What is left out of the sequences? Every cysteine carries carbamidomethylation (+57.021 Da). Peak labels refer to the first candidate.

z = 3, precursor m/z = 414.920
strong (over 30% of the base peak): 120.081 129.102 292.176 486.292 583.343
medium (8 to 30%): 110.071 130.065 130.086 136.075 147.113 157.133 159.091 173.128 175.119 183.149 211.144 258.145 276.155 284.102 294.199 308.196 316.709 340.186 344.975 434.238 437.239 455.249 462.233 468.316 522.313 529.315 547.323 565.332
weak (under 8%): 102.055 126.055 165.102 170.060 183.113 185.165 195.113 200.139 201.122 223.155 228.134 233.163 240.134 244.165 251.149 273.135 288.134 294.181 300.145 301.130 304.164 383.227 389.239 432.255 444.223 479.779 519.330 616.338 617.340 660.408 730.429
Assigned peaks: 102.06 = imm. E | 120.08 = imm. F | 129.10 = y1-H2O | 130.09 = y1-NH3 | 147.11 = y1 | 183.15 = internal-IP-CO | 195.11 = internal-PP | 200.14 = internal-KA | 211.14 = internal-IP | 258.15 = y2-H2O | 276.16 = y2 | 292.18 = y5++ | 308.20 = internal-IPP | 340.19 = internal-PLE | 383.23 = b4-NH3 | 389.24 = y3 | 434.24 = internal-KASF | 437.24 = internal-PPLE | 486.29 = y4 | 519.33 = a5 | 529.32 = b5-H2O | 547.32 = b5 | 565.33 = y10++ | 583.34 = y5 | 660.41 = b6
Suggested sequence: IKASFIPPLEK
Est. probability: 99%
Also possible: nothing close
Formula: C60H99N13O15
Monoisotopic mass: 1241.7384 Da
Intensity explained: 61%
Bonds covered: 7 of 10
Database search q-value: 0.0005
Neutral mass: 1241.738 Da

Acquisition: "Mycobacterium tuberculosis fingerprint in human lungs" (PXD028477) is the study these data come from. The study's record names Homo sapiens and Mycobacterium tuberculosis H37Rv. Sample details: material: exhaled breath condensate; extract: total protein, trypsin digest. Digestion: trypsin. The mass spectrometer was Q Exactive HF-X.